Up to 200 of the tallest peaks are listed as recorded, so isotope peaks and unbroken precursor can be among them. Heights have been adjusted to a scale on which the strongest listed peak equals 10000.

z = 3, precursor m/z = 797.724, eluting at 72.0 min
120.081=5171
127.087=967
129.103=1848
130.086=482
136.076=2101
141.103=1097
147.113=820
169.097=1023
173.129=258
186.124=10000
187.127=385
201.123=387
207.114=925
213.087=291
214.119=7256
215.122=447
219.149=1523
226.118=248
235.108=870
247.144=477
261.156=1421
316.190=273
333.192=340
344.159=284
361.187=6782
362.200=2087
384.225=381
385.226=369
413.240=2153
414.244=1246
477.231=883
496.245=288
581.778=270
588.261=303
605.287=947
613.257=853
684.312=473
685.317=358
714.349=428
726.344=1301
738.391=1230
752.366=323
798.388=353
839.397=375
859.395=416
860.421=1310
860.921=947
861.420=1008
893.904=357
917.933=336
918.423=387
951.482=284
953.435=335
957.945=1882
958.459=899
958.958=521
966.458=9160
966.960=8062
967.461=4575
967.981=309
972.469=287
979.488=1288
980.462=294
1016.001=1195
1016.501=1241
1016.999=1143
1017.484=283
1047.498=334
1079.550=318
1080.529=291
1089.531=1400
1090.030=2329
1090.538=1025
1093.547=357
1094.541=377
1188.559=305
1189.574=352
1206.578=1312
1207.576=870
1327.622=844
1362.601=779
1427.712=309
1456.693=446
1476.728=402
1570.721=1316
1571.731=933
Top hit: NVFVPDEDRLPGVNSFQDTNK (0.99)
Mods: none
Molecular formula: C104H159N29O36
Calculated monoisotopic mass: 2390.1503 Da
Bonds covered: 15 of 20
Protein match: Acyl-coenzyme A oxidase 4, peroxisomal (LOC101250354, A0A3Q7IMI8)
Residues: 251-271
Measured neutral mass: 2390.150 Da
Stretches of unproven order: N1-V2, E7-D8, R9-L10, P11-V13
Marked peaks: 186.12 = a2+ | 966.46 = y17++ | 966.96 = y17++ isotope | 214.12 = b2+ | 361.19 = b3+ | 120.08 = imm. F | 967.46 = y17++ 2nd isotope | 1090.03 = y19++ isotope | 362.20 = y3+ | 957.95 = y17-NH3++ | 129.10 = y1-H2O+ | 219.15 = internal-VF-CO | 261.16 = y2+ | 1089.53 = y19++ | 1206.58 = y11+ | 860.42 = y15++ | 726.34 = internal-PDEDRL | 1016.50 = y18++ isotope | 738.39 = y13++ | 1016.00 = y18++ | 1017.00 = y18++ 2nd isotope | 1090.54 = y19++ 2nd isotope | 861.42 = y15++ 2nd isotope | 605.29 = y5+ | 860.92 = y15++ isotope | 207.11 = internal-SF-CO | 477.23 = y4+ | 235.11 = internal-SF | 1207.58 = y11+ isotope | 613.26 = internal-PDEDR | 147.11 = y1+ | 130.09 = y1-NH3+ | 247.14 = internal-VF | 215.12 = b2+ isotope | 187.13 = a2+ isotope | 839.40 = y7+ | 333.19 = a3+ | 917.93 = y16++ | 953.44 = y8+ | 752.37 = y6+ | 1188.56 = y11-H2O+ | 588.26 = y5-NH3+ | 1080.53 = y19-H2O++ | 213.09 = internal-PD | 344.16 = b3-NH3+

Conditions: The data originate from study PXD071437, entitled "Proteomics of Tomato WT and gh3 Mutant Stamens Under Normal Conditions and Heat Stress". Taxonomy: Solanum lycopersicum. Experimental condition: strain: Micro-Tom; material: stamens from 10 mm floral buds. Protease used: trypsin. What were the spectra measured on? Q Exactive.